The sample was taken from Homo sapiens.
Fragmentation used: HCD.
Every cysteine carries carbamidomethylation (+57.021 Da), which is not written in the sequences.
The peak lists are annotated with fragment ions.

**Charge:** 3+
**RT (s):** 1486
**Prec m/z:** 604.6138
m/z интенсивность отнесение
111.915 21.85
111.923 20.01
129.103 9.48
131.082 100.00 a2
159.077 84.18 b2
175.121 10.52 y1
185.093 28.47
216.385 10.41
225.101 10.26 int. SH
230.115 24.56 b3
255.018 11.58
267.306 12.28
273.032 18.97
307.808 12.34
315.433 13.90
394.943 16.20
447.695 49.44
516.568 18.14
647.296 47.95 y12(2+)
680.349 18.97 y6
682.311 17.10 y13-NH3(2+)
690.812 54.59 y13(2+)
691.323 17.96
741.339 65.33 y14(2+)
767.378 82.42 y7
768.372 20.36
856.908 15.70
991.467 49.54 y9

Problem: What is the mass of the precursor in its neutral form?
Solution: Take the m/z, subtract 1.00728, multiply what remains by 3, and you get 1810.820 Da.

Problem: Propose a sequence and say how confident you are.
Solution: SAATTSSSQSHSSSMISR
How sure: 99%

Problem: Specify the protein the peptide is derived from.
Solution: SEC14-like protein 1 (SEC14L1, Q92503), residues 698 to 715.

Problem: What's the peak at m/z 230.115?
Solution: Ion: b3. m/z: 230.115. Corresponds to the first 3 residues (SAA), charge 1+.

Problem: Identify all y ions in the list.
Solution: y1, y6, y7, y9, y12, y13 and y14.

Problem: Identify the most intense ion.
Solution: m/z 131.082 is assigned as a2, that is, the first 2 residues (SA), charge 1+, minus CO.